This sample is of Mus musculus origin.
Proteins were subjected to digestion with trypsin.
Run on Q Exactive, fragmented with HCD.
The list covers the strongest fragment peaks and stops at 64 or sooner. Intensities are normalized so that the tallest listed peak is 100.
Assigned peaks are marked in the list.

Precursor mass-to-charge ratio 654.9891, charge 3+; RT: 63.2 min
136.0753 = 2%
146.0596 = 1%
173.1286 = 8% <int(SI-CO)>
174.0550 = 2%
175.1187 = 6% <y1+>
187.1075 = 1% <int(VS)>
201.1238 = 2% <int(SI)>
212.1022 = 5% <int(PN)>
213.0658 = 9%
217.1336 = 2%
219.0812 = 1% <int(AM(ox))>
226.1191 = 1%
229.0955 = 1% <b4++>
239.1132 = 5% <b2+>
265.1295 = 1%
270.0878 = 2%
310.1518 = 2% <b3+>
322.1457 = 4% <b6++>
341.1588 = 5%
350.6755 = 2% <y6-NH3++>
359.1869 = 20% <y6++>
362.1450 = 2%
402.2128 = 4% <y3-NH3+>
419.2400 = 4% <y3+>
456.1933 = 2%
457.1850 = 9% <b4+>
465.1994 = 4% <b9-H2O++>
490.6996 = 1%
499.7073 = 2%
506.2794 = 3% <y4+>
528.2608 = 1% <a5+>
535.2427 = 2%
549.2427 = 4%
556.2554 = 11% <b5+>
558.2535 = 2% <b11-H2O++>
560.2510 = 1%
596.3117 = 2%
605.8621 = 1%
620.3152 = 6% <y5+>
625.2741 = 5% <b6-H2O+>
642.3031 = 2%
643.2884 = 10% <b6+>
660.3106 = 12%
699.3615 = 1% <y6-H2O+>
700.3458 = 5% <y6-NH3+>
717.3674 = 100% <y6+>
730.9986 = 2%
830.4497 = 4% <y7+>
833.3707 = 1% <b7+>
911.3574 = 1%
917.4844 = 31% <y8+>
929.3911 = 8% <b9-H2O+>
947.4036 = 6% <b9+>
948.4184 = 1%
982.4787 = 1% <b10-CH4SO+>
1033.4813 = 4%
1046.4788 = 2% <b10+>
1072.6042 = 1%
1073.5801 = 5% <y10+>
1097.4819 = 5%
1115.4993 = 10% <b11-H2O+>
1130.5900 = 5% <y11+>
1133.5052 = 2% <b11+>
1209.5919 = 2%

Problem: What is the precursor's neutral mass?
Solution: The neutral mass is 1961.945 Da, from (m/z − 1.00728) × 3.

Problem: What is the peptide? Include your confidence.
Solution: HTAM(ox)VSW(kyn)GGVSIPNSPFR (strong)

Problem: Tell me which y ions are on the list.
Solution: y1, y3, y4, y5, y6, y7, y8, y10 and y11.

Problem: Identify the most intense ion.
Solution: What appears at m/z 717.3674 is y6+, namely the last 6 residues (PNSPFR), charge 1+.

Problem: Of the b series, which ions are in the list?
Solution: b2, b3, b4, b5, b6, b7, b9, b10 and b11.

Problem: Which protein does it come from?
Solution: Filamin-A (Flna, Q8BTM8), residues 743 to 760.